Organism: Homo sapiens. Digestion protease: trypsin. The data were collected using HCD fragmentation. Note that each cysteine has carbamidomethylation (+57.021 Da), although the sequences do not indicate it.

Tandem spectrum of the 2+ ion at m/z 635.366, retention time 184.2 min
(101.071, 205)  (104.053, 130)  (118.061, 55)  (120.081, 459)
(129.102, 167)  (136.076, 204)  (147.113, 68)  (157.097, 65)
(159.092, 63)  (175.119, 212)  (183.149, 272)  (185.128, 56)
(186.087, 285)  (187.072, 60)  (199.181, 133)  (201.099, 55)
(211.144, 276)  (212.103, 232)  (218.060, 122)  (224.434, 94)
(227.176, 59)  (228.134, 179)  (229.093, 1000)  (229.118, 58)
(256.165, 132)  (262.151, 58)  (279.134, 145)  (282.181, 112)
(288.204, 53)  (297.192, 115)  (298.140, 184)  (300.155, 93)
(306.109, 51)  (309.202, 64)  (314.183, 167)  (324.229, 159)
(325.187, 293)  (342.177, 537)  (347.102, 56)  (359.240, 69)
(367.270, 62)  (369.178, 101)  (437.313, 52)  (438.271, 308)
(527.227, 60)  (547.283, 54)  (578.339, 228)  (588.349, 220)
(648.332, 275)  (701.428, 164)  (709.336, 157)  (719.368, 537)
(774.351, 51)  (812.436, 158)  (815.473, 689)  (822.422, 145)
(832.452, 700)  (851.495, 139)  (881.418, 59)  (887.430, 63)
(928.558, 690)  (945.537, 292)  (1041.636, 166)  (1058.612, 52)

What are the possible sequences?
- [+43.0058]-GQILNLTQALR (very high)

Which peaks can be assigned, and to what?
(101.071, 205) [Imm-Q]  (104.053, 130) [none]  (118.061, 55) [none]  (120.081, 459) [none]
(129.102, 167) [none]  (136.076, 204) [none]  (147.113, 68) [none]  (157.097, 65) [none]
(159.092, 63) [none]  (175.119, 212) [y1+]  (183.149, 272) [none]  (185.128, 56) [none]
(186.087, 285) [none]  (187.072, 60) [none]  (199.181, 133) [none]  (201.099, 55) [a2+]
(211.144, 276) [none]  (212.103, 232) [none]  (218.060, 122) [none]  (224.434, 94) [none]
(227.176, 59) [none]  (228.134, 179) [none]  (229.093, 1000) [b2+]  (229.118, 58) [none]
(256.165, 132) [none]  (262.151, 58) [none]  (279.134, 145) [none]  (282.181, 112) [none]
(288.204, 53) [y2+]  (297.192, 115) [none]  (298.140, 184) [none]  (300.155, 93) [none]
(306.109, 51) [none]  (309.202, 64) [none]  (314.183, 167) [a3+]  (324.229, 159) [none]
(325.187, 293) [none]  (342.177, 537) [b3+]  (347.102, 56) [none]  (359.240, 69) [y3+]
(367.270, 62) [none]  (369.178, 101) [none]  (437.313, 52) [none]  (438.271, 308) [none]
(527.227, 60) [none]  (547.283, 54) [none]  (578.339, 228) [none]  (588.349, 220) [y5+]
(648.332, 275) [none]  (701.428, 164) [y6+]  (709.336, 157) [none]  (719.368, 537) [none]
(774.351, 51) [none]  (812.436, 158) [none]  (815.473, 689) [y7+]  (822.422, 145) [none]
(832.452, 700) [none]  (851.495, 139) [none]  (881.418, 59) [none]  (887.430, 63) [none]
(928.558, 690) [y8+]  (945.537, 292) [none]  (1041.636, 166) [y9+]  (1058.612, 52) [none]

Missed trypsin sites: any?
No missed sites.

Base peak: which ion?
At m/z 229.093 the ion is b2+, which denotes the first 2 residues (GQ), charge 1+.

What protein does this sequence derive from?
Phosphatidylinositol 4-kinase type 2-beta (PI4K2B, Q8TCG2), residues 423 to 433.

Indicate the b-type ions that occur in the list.
b2 and b3.